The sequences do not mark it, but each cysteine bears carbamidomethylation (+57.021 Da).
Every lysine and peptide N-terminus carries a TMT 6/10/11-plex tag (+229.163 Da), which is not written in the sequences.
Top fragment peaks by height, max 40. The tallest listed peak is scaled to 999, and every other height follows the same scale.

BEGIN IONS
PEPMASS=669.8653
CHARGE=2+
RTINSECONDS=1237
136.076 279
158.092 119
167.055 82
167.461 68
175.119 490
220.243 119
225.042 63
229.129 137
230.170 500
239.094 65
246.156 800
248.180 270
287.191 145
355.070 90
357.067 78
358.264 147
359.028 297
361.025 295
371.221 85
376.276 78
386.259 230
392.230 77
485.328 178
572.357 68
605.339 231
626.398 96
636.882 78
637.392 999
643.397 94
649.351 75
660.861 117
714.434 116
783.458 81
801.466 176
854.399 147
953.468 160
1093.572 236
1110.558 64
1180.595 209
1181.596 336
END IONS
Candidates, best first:
  GVVSAASYEAR (99%)
Molecular formula: C55[13C]4H96N15[15N]O19 | Theoretical neutral mass: 1337.7142 Da | Precursor error: +1.4 ppm | Matched intensity: 53% | Protein match: DNA polymerase IV (dinB, A0A6P1ZFX7) | Precursor neutral mass: 1337.716 Da | Residues the ladder does not order: Y8-E9
Explained peaks:
246.156 y(2)
230.170 whole tag
175.119 y(1)
136.076 immonium Y
1093.572 b(9)
386.259 b(2)
485.328 b(3)
801.466 b(7)
953.468 y(9)
358.264 a(2)
854.399 y(8)
287.191 b(1)
229.129 y(2)-NH3
158.092 y(1)-NH3
660.861 p-H2O++
714.434 b(6)
643.397 b(5)
783.458 b(7)-H2O
572.357 b(4)

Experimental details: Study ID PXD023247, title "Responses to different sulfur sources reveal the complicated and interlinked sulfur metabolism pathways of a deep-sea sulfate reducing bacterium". Material from Oceanidesulfovibrio marinus was analysed. Sample details: run type: fraction series; strain: CS1; material: cells. The proteins were cleaved with trypsin. The instrument in this experiment was Q Exactive Plus; ions were fragmented by HCD.